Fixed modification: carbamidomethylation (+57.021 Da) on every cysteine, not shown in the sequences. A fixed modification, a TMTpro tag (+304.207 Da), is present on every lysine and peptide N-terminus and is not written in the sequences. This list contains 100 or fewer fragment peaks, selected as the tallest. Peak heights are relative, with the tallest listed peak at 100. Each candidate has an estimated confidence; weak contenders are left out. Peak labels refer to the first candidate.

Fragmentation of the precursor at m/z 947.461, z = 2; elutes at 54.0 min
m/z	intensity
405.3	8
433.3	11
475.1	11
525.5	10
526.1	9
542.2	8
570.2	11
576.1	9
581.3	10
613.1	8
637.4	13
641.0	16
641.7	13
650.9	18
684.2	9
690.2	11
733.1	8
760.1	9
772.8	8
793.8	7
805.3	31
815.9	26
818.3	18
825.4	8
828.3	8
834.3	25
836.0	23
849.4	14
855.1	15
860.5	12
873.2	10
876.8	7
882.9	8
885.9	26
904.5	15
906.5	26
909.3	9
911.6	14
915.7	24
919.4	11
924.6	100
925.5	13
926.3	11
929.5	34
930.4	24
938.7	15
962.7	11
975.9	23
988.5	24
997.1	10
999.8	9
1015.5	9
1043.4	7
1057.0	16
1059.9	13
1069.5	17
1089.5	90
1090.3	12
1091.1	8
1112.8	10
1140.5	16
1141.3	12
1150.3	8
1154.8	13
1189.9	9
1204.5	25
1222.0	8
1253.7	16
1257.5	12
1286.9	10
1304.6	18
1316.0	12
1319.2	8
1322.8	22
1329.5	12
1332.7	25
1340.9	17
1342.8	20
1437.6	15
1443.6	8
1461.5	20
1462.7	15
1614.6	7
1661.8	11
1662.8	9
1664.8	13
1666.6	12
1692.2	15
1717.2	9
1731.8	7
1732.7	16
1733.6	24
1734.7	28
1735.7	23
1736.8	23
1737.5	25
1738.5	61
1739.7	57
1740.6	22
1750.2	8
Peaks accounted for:
m/z 526.1: y4
m/z 825.4: y7 +ALS(+27.99)
m/z 988.5: y8 +Y
m/z 1089.5: y9 +T
m/z 1204.5: y10 +D
m/z 1332.7: y11 +Q
m/z 433.3: b1 +Q
m/z 805.3: b4 +EQD
m/z 906.5: b5 +T
m/z 1069.5: b6 +Y
m/z 1140.5: b7 +A
m/z 1253.7: b8 +L
m/z 1443.6: y12-H2O
m/z 405.3: a1
m/z 938.7: precursor-H2O²⁺
m/z 1141.3: b7 isotope
Top hit: QEQDTYALS(+27.99)SYTR
Confidence in the match: 0.50
Next best: QEQDTYALSS(+27.99)YTR (confidence 0.25); QEQDTYALSSYT(+27.99)R (confidence 0.15)
The doubt is over which residue is modified.
Protein match: Acetyl-CoA acetyltransferase, mitochondrial (Acat1, Q8QZT1); Organism: Mus musculus

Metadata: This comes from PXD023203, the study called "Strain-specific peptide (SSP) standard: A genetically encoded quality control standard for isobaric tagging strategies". Taxon: Mus musculus. A TMTpro 16-plex reference sample built from liver proteomes of eight genetically divergent mouse strains serves as a standard to measure reporter-ion interference, using peptides carrying strain-specific missense variants. The same mixed standard was injected in triplicate with three acquisition methods (high-resolution MS2, SPS-MS3, real-time-search MS3), each with and without FAIMS ion mobility. Sample conditions: material: liver; mixed channels: liver from 8 mouse strains (129S1/SvImJ, A/J, C57BL/6J, CAST/EiJ, NOD/ShiLtJ, NZO/HlLtJ, PWK/PhJ, WSB/EiJ). Digestion: trypsin. Fragmentation: CID; instrument: Orbitrap Eclipse. The fragment scans are low resolution (about ±0.5 m/z).